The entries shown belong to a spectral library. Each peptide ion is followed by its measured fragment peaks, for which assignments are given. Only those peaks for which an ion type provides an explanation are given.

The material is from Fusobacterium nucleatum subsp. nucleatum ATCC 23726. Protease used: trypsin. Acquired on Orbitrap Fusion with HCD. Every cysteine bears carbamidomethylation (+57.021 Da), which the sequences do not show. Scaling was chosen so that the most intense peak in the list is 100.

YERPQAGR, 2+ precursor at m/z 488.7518
102.0550	8	imm. E
112.0868	17	imm. R-NH3
136.0755	80	imm. Y
158.0922	20	y1-NH3
175.1189	36	y1
226.1186	12	int(PQ)
232.1404	8	y2
264.6486	13	y5++
265.1184	36	a2
293.1134	18	b2
297.1559	6	int(PQA)
334.1858	11	y6-NH3++
342.6984	36	y6++
449.2137	18	b3
480.2420	15	precursor-NH3++
511.2632	7	y5-NH3
528.2891	100	y5
667.3630	25	y6-NH3
674.3263	12	b5
774.3904	12	a7
796.4055	18	y7-NH3
802.3835	12	b7
Conf.: high, 99%

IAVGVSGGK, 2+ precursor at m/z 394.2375
86.0965	100	imm. L/I
129.1024	56	y1-H2O
130.0865	26	y1-NH3
147.1130	32	y1
157.1338	34	a2
185.1288	25	b2
186.1240	7	y2-H2O
204.1347	17	y2
228.1347	13	int(AVG)
244.1298	6	y3-NH3
261.1563	26	y3
330.1779	7	y4-H2O
348.1885	56	y4
447.2570	7	y5
504.2786	32	y6
603.3502	16	y7
674.3861	11	y8
Conf.: high, 99%

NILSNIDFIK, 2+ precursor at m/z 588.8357
120.0808	17	imm. F
129.1024	13	y1-H2O
130.0864	9	y1-NH3
147.1129	19	y1
183.1130	19	int(LS-H2O)
200.1396	100	a2
201.1236	7	int(LS)
202.0825	8	int(SN)
228.1346	24	b2
235.1082	3	int(DF-CO)
260.1974	13	y2
263.1030	5	int(DF)
297.1564	4	int(LSN-H2O)
315.1671	9	int(LSN)
341.2190	4	b3
343.1619	6	int(NID)
376.1876	6	int(IDF)
407.2659	11	y3
430.1940	8	int(SNID)
490.2305	3	int(NIDF)
522.2932	10	y4
635.3779	5	y5
749.4198	4	y6
836.4524	15	y7
949.5364	20	y8
Conf.: high, 99%

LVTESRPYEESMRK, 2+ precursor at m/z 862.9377
147.1126	10	y1
185.1649	61	a2
203.1027	9	int(TE-CO)
213.1599	34	b2
231.0976	16	int(TE)
286.1876	12	y2-NH3
314.2075	11	b3
504.2591	9	y4-NH3
520.2482	7	y8++
521.2873	27	y4
633.3025	16	y5-NH3
641.8152	61	y10++
650.3310	24	y5
686.3846	40	b6
748.3453	7	y12-NH3++
789.8834	62	b13++
853.9317	49	precursor-H2O++
854.4274	100	precursor-NH3++
1021.4771	9	y8-H2O
1022.4675	10	y8-NH3
1039.4891	88	y8
1047.5477	8	a9
1075.5442	30	b9
1176.5927	9	a10
1178.5723	7	y9-NH3
1204.5858	39	b10
1265.5944	16	y10-NH3
1291.6216	8	b11
1394.6573	21	a12
1422.6522	14	b12
1495.6870	14	y12-NH3
1496.6904	14	y12-NH3 isotope
Conf.: high, 99%

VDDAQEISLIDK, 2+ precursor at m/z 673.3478
129.1024	100	y1-H2O
130.0864	25	y1-NH3
147.1130	57	y1
159.0766	16	int(DA-CO)
183.1131	11	int(IS-H2O)
187.0716	21	int(DA)
187.1080	47	a2
200.1033	13	int(AQ)
201.1237	32	int(IS)
215.1030	47	b2
231.0616	19	int(DD)
258.1090	21	int(QE)
262.1403	66	y2
302.0989	17	int(DDA)
315.1305	11	int(DAQ)
329.1463	12	int(AQE)
330.1303	81	b3
371.1934	11	int(QEI)
373.1729	11	a4
375.2248	46	y3
401.1679	16	b4
430.1581	10	int(DDAQ)
444.1736	16	int(DAQE)
464.2614	10	y8-H2O++
488.3091	25	y4
575.3411	76	y5
688.4252	42	y6
817.4682	43	y7
928.5015	24	y8-NH3
945.5264	24	y8
1016.5629	19	y9
1131.5898	21	y10
1246.6152	19	y11
Conf.: high, 99%